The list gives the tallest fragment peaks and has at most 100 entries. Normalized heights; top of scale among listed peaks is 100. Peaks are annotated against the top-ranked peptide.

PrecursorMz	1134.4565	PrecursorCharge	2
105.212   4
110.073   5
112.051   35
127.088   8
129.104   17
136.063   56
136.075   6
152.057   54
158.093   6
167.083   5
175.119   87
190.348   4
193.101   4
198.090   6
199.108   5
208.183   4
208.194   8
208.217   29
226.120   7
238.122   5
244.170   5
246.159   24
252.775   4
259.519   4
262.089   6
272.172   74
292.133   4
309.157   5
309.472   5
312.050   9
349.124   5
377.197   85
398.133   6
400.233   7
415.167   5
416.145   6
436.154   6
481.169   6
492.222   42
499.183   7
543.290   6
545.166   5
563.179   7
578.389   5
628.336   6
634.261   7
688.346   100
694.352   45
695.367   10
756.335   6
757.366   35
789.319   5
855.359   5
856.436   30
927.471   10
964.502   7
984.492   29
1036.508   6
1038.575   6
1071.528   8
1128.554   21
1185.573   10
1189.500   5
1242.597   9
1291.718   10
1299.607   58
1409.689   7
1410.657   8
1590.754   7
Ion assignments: 175.12: y1, 246.16: y2, 377.20: y3, 492.22: y4, 688.35: y6, 855.36: y7, 158.09: y1-NH3, 757.37: y7-H3PO4, 856.44: y8-H3PO4, 927.47: y9-H3PO4, 984.49: y10-H3PO4, 1071.53: y11-H3PO4, 1128.55: y12-H3PO4, 1185.57: y13-H3PO4, 1242.60: y14-H3PO4, 1299.61: y15-H3PO4, 1590.75: y17-H3PO4, 416.15: b5-NH3, 563.18: b6-NH3, 262.09: internal-NM[Oxidation], 292.13: internal-YQ, 349.12: internal-SNM[Oxidation], 436.15: internal-SSNM[Oxidation], 136.08: imm. Y
Peptide candidates:
* GSSSNM[Oxidation]YQGGGGSGAVS[Phospho]PVDMAR: confident
Molecular formula: C86H139N28O38PS2
Monoisotopic mass: 2266.8984 Da
Error: +0.0 ppm
Precursor neutral mass: 2266.898 Da

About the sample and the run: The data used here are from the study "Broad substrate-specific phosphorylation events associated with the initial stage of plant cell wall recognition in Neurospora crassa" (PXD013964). Source organism: Neurospora crassa. Spectra from Q Exactive.